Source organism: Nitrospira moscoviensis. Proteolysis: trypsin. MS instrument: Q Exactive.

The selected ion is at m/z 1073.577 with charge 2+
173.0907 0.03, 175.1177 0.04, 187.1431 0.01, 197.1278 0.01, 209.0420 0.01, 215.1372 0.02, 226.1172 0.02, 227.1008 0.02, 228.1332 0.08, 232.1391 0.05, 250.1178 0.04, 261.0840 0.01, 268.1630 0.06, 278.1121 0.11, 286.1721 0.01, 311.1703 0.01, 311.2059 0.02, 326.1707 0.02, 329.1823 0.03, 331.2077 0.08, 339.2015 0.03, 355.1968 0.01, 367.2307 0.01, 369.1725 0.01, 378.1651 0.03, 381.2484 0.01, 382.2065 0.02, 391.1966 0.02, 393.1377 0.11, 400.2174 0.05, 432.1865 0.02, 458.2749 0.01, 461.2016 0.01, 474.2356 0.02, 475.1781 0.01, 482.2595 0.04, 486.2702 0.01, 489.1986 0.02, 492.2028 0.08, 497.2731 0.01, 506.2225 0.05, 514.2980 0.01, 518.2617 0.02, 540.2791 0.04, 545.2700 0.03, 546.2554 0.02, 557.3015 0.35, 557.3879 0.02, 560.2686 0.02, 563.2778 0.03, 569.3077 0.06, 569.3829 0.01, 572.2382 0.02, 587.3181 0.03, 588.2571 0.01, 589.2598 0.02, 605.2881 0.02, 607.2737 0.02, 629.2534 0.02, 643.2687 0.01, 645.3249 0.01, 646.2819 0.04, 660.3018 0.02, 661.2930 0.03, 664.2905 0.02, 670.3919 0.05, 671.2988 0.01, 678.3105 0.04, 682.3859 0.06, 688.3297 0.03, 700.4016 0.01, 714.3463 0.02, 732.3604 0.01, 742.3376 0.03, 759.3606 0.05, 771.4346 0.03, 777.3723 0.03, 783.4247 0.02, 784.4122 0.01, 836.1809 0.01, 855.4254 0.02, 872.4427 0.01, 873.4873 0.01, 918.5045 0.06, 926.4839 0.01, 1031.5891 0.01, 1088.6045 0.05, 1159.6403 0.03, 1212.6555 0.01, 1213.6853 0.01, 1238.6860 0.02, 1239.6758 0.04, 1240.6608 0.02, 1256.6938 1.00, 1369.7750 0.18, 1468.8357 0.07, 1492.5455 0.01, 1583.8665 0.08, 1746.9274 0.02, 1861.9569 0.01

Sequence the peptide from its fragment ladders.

With a charge of 2+, the precursor at m/z 1073.577 amounts to 2145.139 Da as a neutral molecule.

y ladder (C-terminus first), start = water + proton (19.018):
y1 175.1177: +156.0999 = R
y2 232.1391: +57.0214 = G
y3 331.2077: +99.0686 = V
y5 557.3015: +226.0938 = a gap (could be E + P, in either order)
y6 670.3919: +113.0904 = L/I
y7 771.4346: +101.0427 = T
y8 918.5045: +147.0699 = F
y9 1031.5891: +113.0846 = L/I
y10 1088.6045: +57.0154 = G
y11 1159.6403: +71.0358 = A
y12 1256.6938: +97.0535 = P
y13 1369.7750: +113.0812 = L/I
y14 1468.8357: +99.0607 = V
y15 1583.8665: +115.0308 = D
y16 1746.9274: +163.0609 = Y
MH+ minus the last y ion: 399.22 = an unresolved gap

b series, N-terminal residue first, counted from a proton (1.007):
b2 173.0907: +172.0834 = a gap (could be A + T, in either order)
b3 286.1721: +113.0814 = L/I
b4 400.2174: +114.0453 = N
b5 563.2778: +163.0604 = Y
b6 678.3105: +115.0327 = D
b7 777.3723: +99.0618 = V

Putting the steps together: [172.0834 Da]LNYDVLPAGLFTL[226.0938 Da]VGR. This is not a full sequence. L is written for L/I.

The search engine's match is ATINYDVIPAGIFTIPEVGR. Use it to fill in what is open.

172.0834 Da is AT, whose residues add up to 172.085.
226.0938 Da is PE, whose residues add up to 226.095.
Calculated mass 2145.147 Da; observed 2145.139 Da.

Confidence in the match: 99%
Assigned peaks:
| m/z | ion |
|---|---|
| 175.1177 | y1 |
| 232.1391 | y2 |
| 331.2077 | y3 |
| 557.3015 | y5 |
| 670.3919 | y6 |
| 771.4346 | y7 |
| 918.5045 | y8 |
| 1031.5891 | y9 |
| 1088.6045 | y10 |
| 1159.6403 | y11 |
| 1256.6938 | y12 |
| 1369.7750 | y13 |
| 1468.8357 | y14 |
| 1583.8665 | y15 |
| 1746.9274 | y16 |
| 173.0907 | b2 |
| 286.1721 | b3 |
| 400.2174 | b4 |
| 563.2778 | b5 |
| 678.3105 | b6 |
| 777.3723 | b7 |
| 540.2791 | y5-NH3 |
| 1238.6860 | y12-H2O |
| 1239.6758 | y12-NH3 |
| 783.4247 | y15-H2O^2 |
| 268.1630 | b3-H2O |
| 382.2065 | b4-H2O |
| 545.2700 | b5-H2O |
| 546.2554 | b5-NH3 |
| 660.3018 | b6-H2O |
| 759.3606 | b7-H2O |
| 872.4427 | b8-H2O |
| 187.1431 | int TI-CO |
| 197.1278 | int TI-H2O |
| 215.1372 | int TI |
| 226.1172 | int PAG |
| 227.1008 | int PE |
| 228.1332 | int IN |
| 250.1178 | int NY-CO |
| 278.1121 | int NY |
| 311.1703 | int TIN-H2O |
| 326.1707 | int PEV |
| 329.1823 | int TIN |
| 339.2015 | int IPAG |
| 378.1651 | int YDV |
| 381.2484 | int VIPA |
| 391.1966 | int INY |
| 393.1377 | int NYD |
| 486.2702 | int PAGIF |
| 492.2028 | int NYDV |
| 506.2225 | int INYD |
| 587.3181 | int PAGIFT |